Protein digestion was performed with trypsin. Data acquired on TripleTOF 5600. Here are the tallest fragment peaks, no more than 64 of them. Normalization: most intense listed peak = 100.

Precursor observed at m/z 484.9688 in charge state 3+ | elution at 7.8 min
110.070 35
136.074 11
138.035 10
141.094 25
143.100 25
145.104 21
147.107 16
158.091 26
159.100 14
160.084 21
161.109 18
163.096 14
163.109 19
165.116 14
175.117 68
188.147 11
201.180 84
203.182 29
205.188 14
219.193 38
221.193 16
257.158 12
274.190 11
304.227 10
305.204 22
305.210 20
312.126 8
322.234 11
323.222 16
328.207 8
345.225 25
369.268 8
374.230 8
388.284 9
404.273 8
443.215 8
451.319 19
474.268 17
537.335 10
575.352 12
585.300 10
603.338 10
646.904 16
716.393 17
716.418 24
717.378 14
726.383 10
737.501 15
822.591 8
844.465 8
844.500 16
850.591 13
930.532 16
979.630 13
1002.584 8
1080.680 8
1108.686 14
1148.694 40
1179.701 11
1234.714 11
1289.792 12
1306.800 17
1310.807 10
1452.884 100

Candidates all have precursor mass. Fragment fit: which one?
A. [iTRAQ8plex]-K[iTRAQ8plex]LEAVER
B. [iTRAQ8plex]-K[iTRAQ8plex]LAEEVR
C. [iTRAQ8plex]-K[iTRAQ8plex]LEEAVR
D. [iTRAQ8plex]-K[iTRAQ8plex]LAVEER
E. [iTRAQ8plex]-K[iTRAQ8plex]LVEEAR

Candidate C, [iTRAQ8plex]-K[iTRAQ8plex]LEEAVR.

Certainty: 99%
Identified fragments: 175.117 y1; 274.190 y2; 345.225 y3; 474.268 y4; 716.393 y6; 737.501 b1; 850.591 b2; 979.630 b3; 1108.686 b4; 1179.701 b5; 158.091 y1-NH3; 257.158 y2-NH3; 585.300 y5-H2O; 822.591 a2; 1080.680 a4; 443.215 int(LEEA); 305.210 intact tag